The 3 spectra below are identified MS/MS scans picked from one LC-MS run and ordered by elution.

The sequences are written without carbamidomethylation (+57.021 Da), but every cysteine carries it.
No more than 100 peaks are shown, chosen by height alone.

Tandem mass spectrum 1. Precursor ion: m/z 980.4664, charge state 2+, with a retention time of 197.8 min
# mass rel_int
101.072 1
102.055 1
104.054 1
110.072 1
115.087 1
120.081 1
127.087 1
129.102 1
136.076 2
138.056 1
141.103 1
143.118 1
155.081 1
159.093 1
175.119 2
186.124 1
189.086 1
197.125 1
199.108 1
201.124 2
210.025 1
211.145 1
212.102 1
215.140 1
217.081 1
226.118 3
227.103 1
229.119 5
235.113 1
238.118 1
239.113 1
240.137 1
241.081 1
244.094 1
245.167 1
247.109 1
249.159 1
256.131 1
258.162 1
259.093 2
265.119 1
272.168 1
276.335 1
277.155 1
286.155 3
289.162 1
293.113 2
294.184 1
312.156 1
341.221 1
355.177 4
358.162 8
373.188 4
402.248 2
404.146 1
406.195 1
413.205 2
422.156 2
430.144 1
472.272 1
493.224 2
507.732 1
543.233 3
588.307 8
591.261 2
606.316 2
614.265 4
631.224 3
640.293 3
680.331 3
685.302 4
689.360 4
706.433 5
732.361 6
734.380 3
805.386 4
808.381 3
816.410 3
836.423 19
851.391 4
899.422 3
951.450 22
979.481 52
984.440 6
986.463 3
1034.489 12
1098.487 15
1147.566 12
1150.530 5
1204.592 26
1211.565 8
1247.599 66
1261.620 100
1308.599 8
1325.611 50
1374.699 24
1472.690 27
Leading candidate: VEEYLGGLM[Oxidation]DFTGELNR isolated at M+1
Confidence in the match: firm, 99%
Marked peaks:
m/z 1261.620: y12-CH4SO+
m/z 1325.611: y12+
m/z 1204.592: y11-CH4SO+
m/z 1374.699: y13-CH4SO+
m/z 951.450: y8+
m/z 836.423: y7+
m/z 1098.487: y9+
m/z 1034.489: y9-CH4SO+
m/z 1147.566: y10-CH4SO+
m/z 1308.599: y12-NH3+
m/z 1211.565: y10+
m/z 588.307: y5+
m/z 358.162: b3+
m/z 229.119: b2+
m/z 689.360: y6+
m/z 422.156: internal EEY
m/z 201.124: a2+
m/z 402.248: y3+
m/z 136.076: Imm-Y
m/z 175.119: y1+
m/z 406.195: internal EYL
m/z 404.146: internal EEY-H2O
m/z 120.081: Imm-F
m/z 289.162: y2+
m/z 341.221: internal LGGL
m/z 102.055: Imm-E
m/z 104.054: Imm-M

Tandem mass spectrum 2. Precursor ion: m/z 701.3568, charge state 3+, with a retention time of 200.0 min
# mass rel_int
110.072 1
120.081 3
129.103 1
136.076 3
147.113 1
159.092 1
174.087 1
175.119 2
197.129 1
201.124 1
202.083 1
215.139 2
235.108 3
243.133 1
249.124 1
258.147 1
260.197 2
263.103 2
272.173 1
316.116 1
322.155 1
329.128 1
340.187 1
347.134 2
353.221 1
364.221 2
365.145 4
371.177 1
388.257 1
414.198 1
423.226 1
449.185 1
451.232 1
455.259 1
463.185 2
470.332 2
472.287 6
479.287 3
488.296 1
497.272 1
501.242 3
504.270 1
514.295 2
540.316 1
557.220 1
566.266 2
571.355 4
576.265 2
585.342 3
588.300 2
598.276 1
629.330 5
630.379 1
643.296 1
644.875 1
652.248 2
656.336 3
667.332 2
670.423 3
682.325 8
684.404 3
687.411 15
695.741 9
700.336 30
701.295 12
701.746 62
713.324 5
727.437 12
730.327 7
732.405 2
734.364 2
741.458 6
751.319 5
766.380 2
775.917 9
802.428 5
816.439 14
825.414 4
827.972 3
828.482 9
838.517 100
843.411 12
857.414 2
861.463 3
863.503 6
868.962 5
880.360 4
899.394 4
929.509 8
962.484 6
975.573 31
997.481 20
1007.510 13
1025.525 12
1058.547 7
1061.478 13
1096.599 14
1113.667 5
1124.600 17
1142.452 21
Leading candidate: NSYWFDAELHPAVVPISR isolated at M+1
Confidence in the match: firm, 99%
Marked peaks:
m/z 838.517: y8+
m/z 975.573: y9+
m/z 775.917: y14++
m/z 741.458: y7+
m/z 472.287: y4+
m/z 868.962: y15++
m/z 571.355: y5+
m/z 365.145: b3+
m/z 479.287: y9-H2O++
m/z 136.076: Imm-Y
m/z 120.081: Imm-F
m/z 670.423: y6+
m/z 175.119: y1+
m/z 347.134: b3-H2O+
m/z 463.185: internal FDAE
m/z 488.296: y9++
m/z 159.092: Imm-W
m/z 202.083: b2+
m/z 110.072: Imm-H
m/z 451.232: internal AELH
m/z 455.259: y4-NH3+
m/z 316.116: internal DAE
m/z 644.875: y12++
m/z 449.185: internal WFD
m/z 174.087: a2+

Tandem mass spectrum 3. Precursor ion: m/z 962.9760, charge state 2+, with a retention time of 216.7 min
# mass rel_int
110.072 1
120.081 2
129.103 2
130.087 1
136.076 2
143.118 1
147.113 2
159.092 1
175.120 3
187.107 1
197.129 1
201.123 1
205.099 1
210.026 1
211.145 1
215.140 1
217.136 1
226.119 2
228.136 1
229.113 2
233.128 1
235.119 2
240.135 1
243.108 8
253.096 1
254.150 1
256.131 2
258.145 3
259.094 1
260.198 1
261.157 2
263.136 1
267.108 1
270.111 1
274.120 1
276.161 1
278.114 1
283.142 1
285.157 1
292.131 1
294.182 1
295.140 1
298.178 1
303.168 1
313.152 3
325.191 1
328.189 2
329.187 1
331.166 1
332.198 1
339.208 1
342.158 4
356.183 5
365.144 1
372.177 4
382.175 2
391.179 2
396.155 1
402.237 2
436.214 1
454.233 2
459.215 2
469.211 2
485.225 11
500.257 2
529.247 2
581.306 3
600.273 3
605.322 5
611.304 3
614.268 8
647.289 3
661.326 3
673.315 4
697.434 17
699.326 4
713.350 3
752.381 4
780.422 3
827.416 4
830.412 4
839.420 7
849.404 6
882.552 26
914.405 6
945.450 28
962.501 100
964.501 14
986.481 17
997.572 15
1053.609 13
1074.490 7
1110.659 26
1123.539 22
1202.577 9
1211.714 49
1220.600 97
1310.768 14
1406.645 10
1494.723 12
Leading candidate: VGSSVSWPHFSFTLDEK isolated at M+2
Confidence in the match: firm, 99%
Marked peaks:
m/z 1220.600: y10+
m/z 1123.539: y9+
m/z 986.481: y8+
m/z 485.225: y8-NH3++
m/z 1202.577: y10-H2O+
m/z 839.420: y7+
m/z 605.322: y5+
m/z 752.381: y6+
m/z 258.145: y2-H2O+
m/z 313.152: b4-H2O+
m/z 391.179: y3+
m/z 120.081: Imm-F
m/z 226.119: b3-H2O+
m/z 129.103: a2+
m/z 382.175: internal FSF
m/z 147.113: y1+
m/z 331.166: b4+
m/z 276.161: y2+
m/z 110.072: Imm-H
m/z 303.168: a4+
m/z 159.092: Imm-W
m/z 130.087: y1-NH3+

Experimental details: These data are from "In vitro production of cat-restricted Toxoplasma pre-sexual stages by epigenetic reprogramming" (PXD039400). The study's record names Homo sapiens and Toxoplasma gondii RH. The sample: strain: RH AP2XII-1 mAID / AP2XI-2 mAID; material: infected human foreskin fibroblast cells; genotype: AP2XII-1 and AP2XI-2 conditional double knockdown (auxin-inducible degron); treatment: indole-3-acetic acid (AP2 depletion); time: 48 h; medium: DMEM with 10% fetal bovine serum. enzyme=trypsin. Instrument used: Q Exactive HF.